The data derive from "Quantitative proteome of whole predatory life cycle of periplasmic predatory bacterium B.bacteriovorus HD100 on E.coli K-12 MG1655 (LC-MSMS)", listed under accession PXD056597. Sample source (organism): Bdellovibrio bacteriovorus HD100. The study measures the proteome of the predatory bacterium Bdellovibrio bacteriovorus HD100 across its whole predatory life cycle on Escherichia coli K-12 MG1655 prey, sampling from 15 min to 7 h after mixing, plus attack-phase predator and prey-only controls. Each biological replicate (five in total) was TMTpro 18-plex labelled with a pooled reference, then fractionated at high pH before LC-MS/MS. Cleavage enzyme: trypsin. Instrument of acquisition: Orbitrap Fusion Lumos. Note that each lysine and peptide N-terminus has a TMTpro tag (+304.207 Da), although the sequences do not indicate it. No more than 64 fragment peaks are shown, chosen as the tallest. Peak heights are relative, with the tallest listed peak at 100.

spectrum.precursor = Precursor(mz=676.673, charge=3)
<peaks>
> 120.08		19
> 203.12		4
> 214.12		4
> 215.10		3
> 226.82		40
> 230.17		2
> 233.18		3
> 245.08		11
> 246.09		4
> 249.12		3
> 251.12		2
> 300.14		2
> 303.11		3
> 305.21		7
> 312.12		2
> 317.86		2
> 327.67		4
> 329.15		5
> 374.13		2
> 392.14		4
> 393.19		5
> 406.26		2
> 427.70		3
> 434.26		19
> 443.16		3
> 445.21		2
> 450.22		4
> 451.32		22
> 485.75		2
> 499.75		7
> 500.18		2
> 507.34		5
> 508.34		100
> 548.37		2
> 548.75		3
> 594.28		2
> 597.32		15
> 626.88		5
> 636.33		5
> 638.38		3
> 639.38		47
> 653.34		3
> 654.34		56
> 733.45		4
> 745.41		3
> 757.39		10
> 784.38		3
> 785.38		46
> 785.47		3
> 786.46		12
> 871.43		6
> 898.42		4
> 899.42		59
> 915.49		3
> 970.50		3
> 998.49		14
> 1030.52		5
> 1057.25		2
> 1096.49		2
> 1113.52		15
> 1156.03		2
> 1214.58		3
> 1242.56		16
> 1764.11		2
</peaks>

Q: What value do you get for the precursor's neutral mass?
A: A neutral mass of 2026.997 Da follows from (m/z − 1.00728) × 3.

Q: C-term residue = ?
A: It is lysine (K).

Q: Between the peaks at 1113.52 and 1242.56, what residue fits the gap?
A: Between the peaks lies a gap of 129.04, matching glutamate (E), for which the residue mass is 129.04.

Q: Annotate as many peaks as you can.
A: y1 = 451.32, y2 = 508.34, y3 = 639.38, y4 = 786.46, y5 = 915.49, y6 = 1030.52, b1 = 434.26, b2 = 597.32, b3 = 654.34, b4 = 785.38, b5 = 899.42, b6 = 998.49, b7 = 1113.52, b8 = 1242.56, b3-H2O = 636.33, b7-NH3 = 1096.49, a1 = 406.26, a4 = 757.39, a5 = 871.43, a6 = 970.50, internal NV = 214.12, internal VD = 215.10, internal DE = 245.08, internal MN = 246.09, internal GMN = 303.11, internal NVD = 329.15, internal DEF-H2O = 374.13, internal DEF = 392.14, immonium F = 120.08, intact tag = 305.21

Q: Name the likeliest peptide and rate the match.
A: EYGMNVDEFMGK
Confidence: high
Not ruled out: nothing close

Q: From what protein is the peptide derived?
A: Adventurous gliding motility protein R (B9G79_11415, A0A1Z3N9N5), residues 39 to 50.

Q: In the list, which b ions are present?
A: b1, b2, b3, b4, b5, b6, b7 and b8.

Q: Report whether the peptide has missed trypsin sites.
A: No, none.